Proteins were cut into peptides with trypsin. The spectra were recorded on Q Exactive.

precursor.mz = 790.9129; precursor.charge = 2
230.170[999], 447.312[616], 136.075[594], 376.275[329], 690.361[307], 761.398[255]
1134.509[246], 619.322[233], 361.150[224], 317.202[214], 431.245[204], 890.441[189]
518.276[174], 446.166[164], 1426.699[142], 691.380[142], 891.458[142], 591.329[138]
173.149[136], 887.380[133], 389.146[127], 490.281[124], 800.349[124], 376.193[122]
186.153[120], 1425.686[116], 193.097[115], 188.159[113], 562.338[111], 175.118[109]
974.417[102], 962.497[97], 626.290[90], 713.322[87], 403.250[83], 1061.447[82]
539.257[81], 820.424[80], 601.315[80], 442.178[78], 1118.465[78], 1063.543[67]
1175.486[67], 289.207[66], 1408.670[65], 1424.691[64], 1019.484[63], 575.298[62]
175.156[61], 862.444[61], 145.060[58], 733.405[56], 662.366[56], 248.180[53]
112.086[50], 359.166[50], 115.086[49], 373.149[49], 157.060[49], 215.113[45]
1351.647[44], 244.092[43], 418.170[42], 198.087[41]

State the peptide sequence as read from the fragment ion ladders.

Precursor m/z 790.9129 at 2+ works out to 1579.811 Da neutral mass.

Beginning at water plus a proton (19.018), read the y ions from the C-terminus:
y1 376.275: +357.257 = K(+229.16)
y2 447.312: +71.037 = A
y3 562.338: +115.026 = D
y4 691.380: +129.042 = E
y5 820.424: +129.044 = a mass that would fit E
y6 891.458: +71.034 = A
y7 962.497: +71.039 = A
y8 1063.543: +101.046 = T
Gap from the last y ion to MH+: 517.28 = a stretch that the mass alone does not identify

b ladder (N-terminus first), start = proton (1.007):
b1 317.202: +316.195 = S with the terminal +229.16
b2 431.245: +114.043 = N
b3 518.276: +87.031 = S
b4 619.322: +101.046 = T
b5 690.361: +71.039 = A
b6 761.398: +71.037 = A
b7 890.441: +129.043 = a mass that would fit E
b8 1019.484: +129.043 = E
b9 1134.509: +115.025 = D
Interval from the last b ion to the full peptide (MH+ less H2O): 428.30 = a gap, perhaps A + K(+229.16)

Combined: [+229.1629]-SNSTAA<129.043>EDAK[+229.1629]. These steps give only the mass of each gap.

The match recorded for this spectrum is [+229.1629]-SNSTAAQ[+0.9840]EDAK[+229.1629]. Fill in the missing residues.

129.043 = Q[+0.9840] (calculated 129.043)
Its calculated mass is 1579.810 Da, and the precursor gives 1579.811.

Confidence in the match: 99%
Fragment assignments: 230.17 intact tag, 289.21 a1, 317.20 b1, 376.28 y1, 403.25 a2, 431.25 b2, 447.31 y2, 490.28 a3, 518.28 b3, 562.34 y3, 591.33 a4, 601.32 b4-18, 619.32 b4, 662.37 a5, 690.36 b5, 691.38 y4, 733.41 a6, 761.40 b6, 820.42 y5, 862.44 a7, 890.44 b7, 891.46 y6, 962.50 y7, 1019.48 b8, 1063.54 y8, 1134.51 b9